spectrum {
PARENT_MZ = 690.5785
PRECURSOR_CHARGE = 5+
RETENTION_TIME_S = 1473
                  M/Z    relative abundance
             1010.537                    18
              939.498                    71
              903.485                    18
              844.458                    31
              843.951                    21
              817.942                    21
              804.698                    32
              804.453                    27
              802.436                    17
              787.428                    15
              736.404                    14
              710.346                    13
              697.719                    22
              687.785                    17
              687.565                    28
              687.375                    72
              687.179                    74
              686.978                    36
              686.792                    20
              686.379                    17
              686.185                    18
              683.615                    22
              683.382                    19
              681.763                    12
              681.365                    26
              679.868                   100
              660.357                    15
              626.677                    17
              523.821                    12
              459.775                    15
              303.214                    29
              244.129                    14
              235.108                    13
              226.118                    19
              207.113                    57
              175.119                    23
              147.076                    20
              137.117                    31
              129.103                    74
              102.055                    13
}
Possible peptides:
- SFDKAKLKKTETQEKNTLPTKETIEQEKR (good, 90%)
Chemical formula: C149H254N42O51
Calculated mass: 3447.8573 Da
Error: -0.3 ppm
Intensity explained: 53%
Protein's organism: Homo sapiens
Residues whose order the peaks leave open: S1-F2, D3-K8, T10-E14, N16-T17, P19-E22, I24-E27
What each peak is:
- y1, 175.12
- y2, 303.21
- y6, 802.44
- y7, 903.49
- y11 2+, 679.87
- y12 2+, 736.40
- y14 2+, 843.95
- y21 3+, 844.46
- b2, 235.11
- b8 2+, 459.78
- b9 2+, 523.82
- b14 2+, 817.94
- b18 3+, 697.72
- a2, 207.11
- prec-H2O 5+, 686.98
- prec-NH3 5+, 687.18
- int. DK, 244.13
- immonium E, 102.06
- prec-NH3 5+ isotope, 687.38

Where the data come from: Source organism: Homo sapiens. Experimental condition: material: cell lysate; method: SILAC, Q Exactive; silac pair: MCF-10A vs MCF-7. Fragmentation = HCD.